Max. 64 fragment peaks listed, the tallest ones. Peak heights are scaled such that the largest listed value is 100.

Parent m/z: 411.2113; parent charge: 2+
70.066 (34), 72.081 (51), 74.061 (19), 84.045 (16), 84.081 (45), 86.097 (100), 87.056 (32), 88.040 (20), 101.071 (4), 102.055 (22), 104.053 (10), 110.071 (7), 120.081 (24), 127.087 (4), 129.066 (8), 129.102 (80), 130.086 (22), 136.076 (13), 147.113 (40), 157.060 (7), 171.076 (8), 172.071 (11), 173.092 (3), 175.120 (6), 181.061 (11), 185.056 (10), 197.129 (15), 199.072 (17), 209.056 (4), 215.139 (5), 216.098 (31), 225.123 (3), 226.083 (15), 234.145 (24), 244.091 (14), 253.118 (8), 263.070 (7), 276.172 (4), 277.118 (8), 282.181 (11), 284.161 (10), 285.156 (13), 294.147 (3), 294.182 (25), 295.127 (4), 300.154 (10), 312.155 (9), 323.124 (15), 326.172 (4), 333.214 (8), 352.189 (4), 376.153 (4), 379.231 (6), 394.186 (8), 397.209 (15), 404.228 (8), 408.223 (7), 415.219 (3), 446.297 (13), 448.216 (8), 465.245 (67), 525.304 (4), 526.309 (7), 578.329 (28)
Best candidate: NELGNFK - highly likely, 95%
Calculated monoisotopic mass: 820.4079 Da; Precursor mass error: +0.2 ppm; Matched intensity: 57%; Bond coverage: 5 of 6; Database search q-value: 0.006; Protein: Sushi, von Willebrand factor type A, EGF and pentraxin domain-containing protein 1 (DPMN_153624, A0A9D4J685); Location: 315-321
Explained peaks: [(84.045, "imm(E-H2O)"), (84.081, "imm(K-NH3)"), (86.097, "imm(L/I)"), (87.056, "a1"), (102.055, "imm(E)"), (120.081, "imm(F)"), (129.102, "y1-H2O"), (130.086, "y1-NH3"), (147.113, "y1"), (216.098, "a2"), (226.083, "b2-H2O"), (244.091, "b2"), (276.172, "y2-H2O"), (285.156, "internal LGN"), (294.182, "y2"), (300.154, "internal ELG"), (408.223, "y3"), (448.216, "y4-NH3"), (465.245, "y4"), (578.329, "y5")]

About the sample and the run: The sample under study is from Dreissena polymorpha. The proteins were cleaved with trypsin. The instrument used was Q Exactive HF.